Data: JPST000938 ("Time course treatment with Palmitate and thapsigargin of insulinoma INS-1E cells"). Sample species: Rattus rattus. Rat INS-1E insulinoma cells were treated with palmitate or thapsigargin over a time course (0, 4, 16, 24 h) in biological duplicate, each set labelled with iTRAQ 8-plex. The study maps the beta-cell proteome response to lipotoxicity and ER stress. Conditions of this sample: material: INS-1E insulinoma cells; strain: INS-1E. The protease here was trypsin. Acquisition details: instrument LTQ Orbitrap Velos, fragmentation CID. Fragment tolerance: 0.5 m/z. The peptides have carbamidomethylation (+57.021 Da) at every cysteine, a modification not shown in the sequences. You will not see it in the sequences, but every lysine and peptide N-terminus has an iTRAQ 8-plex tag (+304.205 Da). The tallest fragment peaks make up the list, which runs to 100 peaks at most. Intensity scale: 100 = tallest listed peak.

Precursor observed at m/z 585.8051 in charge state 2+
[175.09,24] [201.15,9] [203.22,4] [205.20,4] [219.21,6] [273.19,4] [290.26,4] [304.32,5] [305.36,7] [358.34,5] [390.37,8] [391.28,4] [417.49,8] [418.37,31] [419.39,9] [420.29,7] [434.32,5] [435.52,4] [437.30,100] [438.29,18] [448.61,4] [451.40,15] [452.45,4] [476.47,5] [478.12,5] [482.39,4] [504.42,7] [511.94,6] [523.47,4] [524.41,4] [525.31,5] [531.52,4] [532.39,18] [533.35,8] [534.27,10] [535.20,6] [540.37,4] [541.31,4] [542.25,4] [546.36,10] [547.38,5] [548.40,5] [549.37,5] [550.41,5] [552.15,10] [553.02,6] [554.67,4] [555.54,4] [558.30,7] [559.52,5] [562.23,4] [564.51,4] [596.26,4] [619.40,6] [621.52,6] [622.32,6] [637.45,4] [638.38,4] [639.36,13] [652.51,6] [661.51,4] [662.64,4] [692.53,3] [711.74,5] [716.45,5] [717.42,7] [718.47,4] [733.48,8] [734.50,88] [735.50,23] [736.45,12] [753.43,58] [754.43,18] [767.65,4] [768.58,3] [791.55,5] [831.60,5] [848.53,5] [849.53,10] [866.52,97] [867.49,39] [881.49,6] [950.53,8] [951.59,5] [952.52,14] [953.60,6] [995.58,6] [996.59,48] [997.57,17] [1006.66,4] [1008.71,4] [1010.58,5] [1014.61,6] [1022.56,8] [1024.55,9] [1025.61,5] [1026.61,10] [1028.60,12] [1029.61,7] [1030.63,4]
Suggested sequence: LNSDFDR - near certain, 99%
Mods: only the fixed ones
Chemical formula: C43[13C]7H79N14[15N]O17
Share of listed intensity explained: 49%
Bond coverage: 6 of 6
Protein match: NADP-dependent malic enzyme (Me1, P13697)
Location: 65-71
Residues the ladder does not order: none
Matched peaks:
175.09 → y1
290.26 → y2
437.30 → y3
639.36 → y5
753.43 → y6
418.37 → b1
532.39 → b2
619.40 → b3
734.50 → b4
881.49 → b5
996.59 → b6
273.19 → y2-NH3
534.27 → y4-H2O
622.32 → y5-NH3
716.45 → b4-H2O
717.42 → b4-NH3
390.37 → a1
504.42 → a2
419.39 → b1 M+1
438.29 → y3 M+1
533.35 → b2 M+1
718.47 → b4-NH3 M+1
735.50 → b4 M+1
754.43 → y6 M+1
997.57 → b6 M+1